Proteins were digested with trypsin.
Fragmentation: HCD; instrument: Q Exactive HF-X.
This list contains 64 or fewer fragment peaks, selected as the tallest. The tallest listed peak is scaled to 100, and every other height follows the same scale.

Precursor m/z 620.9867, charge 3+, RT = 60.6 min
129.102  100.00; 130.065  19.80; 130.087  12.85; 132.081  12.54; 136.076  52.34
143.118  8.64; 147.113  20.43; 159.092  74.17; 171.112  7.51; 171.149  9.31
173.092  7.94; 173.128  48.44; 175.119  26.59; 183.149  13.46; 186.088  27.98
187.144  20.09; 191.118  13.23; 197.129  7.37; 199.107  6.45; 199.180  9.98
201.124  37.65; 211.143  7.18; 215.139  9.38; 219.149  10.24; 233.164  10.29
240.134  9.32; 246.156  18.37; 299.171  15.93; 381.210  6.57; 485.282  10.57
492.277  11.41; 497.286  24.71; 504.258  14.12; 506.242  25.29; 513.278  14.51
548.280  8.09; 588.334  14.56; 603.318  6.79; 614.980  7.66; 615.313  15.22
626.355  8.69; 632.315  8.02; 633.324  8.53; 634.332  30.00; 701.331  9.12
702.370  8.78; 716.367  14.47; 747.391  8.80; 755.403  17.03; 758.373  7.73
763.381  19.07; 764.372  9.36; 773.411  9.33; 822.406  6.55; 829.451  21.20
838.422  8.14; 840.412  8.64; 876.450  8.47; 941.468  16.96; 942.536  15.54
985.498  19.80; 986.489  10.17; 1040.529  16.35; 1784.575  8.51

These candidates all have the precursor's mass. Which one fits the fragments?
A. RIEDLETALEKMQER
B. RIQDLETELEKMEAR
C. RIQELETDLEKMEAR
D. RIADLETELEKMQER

Result: B, RIQDLETELEKMEAR. The b and y ion matches total 1 for A, 10 for B, 7 for C and 1 for D.

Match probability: 99%
Peaks accounted for:
m/z 175.119: y_1+
m/z 191.118: b_3-NH3++
m/z 246.156: y_2+
m/z 485.282: a_4+
m/z 506.242: y_4+
m/z 513.278: b_4+
m/z 614.980: parent-H2O+++
m/z 615.313: parent-NH3+++
m/z 626.355: b_5+
m/z 634.332: y_5+
m/z 755.403: b_6+
m/z 763.381: y_6+
m/z 876.450: y_7+
m/z 985.498: b_8+